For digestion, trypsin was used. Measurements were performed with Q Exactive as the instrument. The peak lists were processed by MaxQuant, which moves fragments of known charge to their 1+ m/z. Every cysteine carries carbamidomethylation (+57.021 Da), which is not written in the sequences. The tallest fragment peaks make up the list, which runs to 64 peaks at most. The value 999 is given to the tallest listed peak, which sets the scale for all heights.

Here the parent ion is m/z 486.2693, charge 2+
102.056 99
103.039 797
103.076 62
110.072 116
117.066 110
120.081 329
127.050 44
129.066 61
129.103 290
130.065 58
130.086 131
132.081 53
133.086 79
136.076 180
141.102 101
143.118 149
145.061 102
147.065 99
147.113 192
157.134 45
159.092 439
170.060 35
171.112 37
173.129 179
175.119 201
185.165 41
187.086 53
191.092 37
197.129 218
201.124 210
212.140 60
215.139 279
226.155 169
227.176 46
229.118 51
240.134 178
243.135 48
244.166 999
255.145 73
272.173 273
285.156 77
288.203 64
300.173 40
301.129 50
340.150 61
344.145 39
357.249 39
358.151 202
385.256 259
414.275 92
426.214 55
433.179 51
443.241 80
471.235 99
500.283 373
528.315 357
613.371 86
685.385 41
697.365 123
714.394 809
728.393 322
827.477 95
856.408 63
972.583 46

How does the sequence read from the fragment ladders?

Given a precursor m/z of 486.2693 and a charge of 2+, the neutral mass equals 970.524 Da.

Reading the y ions from the C-terminus, with water plus a proton (19.018) as the start:
y1 147.113: +128.095 = K
y2 244.166: +97.053 = P
y3 357.249: +113.083 = L/I
y4 414.275: +57.026 = G
y5 528.315: +114.040 = N
y6 714.394: +186.079 = W
y7 827.477: +113.083 = L/I
What is left from the last y ion to MH+: 144.05 = a gap that may be G + S (this step gives no order)

Partial sequence: [144.05]LWNGLPK. Leu and Ile weigh the same, so both are written L.

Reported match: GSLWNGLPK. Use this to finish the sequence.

- GS: calculated 144.053, observed 144.05
Calculated mass 970.524 Da; observed 970.524 Da.

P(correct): 99%
Annotated peaks:
a2	117.066
b2-H2O	127.050
y1-H2O	129.103
y1-NH3	130.086
b2	145.061
y1	147.113
imm W	159.092
y2-H2O	226.155
b3-H2O	240.134
y2	244.166
internal-NGL	285.156
y3	357.249
internal-WNG	358.151
y4	414.275
b4-H2O	426.214
internal-LWNG	471.235
y5	528.315
y6-NH3	697.365
y6	714.394
y7	827.477